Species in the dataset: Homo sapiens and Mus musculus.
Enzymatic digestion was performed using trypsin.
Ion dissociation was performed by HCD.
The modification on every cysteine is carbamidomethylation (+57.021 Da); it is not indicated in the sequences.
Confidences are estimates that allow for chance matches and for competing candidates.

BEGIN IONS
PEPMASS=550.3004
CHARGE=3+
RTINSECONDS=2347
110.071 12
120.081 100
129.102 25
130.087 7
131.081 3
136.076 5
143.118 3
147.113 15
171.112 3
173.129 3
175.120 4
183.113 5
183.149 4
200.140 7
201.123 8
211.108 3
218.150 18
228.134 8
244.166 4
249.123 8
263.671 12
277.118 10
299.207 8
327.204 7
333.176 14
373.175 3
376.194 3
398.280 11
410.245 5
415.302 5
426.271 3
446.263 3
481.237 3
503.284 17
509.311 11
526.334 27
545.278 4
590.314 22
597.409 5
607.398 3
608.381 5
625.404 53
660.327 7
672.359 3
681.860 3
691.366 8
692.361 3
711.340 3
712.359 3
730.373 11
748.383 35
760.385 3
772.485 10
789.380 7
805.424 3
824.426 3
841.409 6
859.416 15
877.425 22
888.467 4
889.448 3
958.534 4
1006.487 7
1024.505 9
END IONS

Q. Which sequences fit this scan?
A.
1. KAVVQVFEGTSGIDAK (high, 99%)

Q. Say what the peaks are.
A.
147.113 y1
218.150 y2
333.176 y3
446.263 y4
503.284 y5
590.314 y6
691.366 y7
748.383 y8
877.425 y9
1024.505 y10
200.140 b2
299.207 b3
398.280 b4
526.334 b5
263.671 b5++
625.404 b6
958.534 b9
129.102 y1-H2O
130.087 y1-NH3
201.123 y2-NH3
730.373 y8-H2O
859.416 y9-H2O
1006.487 y10-H2O
183.113 b2-NH3
509.311 b5-NH3
607.398 b6-H2O
608.381 b6-NH3
597.409 a6
143.118 internal AV-CO
171.112 internal AV
228.134 internal VQ
249.123 internal FE-CO
277.118 internal FE
327.204 internal VVQ
373.175 internal SGID
426.271 internal VVQV
120.081 immonium F

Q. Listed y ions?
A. y1, y2, y3, y4, y5, y6, y7, y8, y9 and y10.

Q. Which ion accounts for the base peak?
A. m/z 120.081 corresponds to immonium F, i.e. the immonium ion of phenylalanine.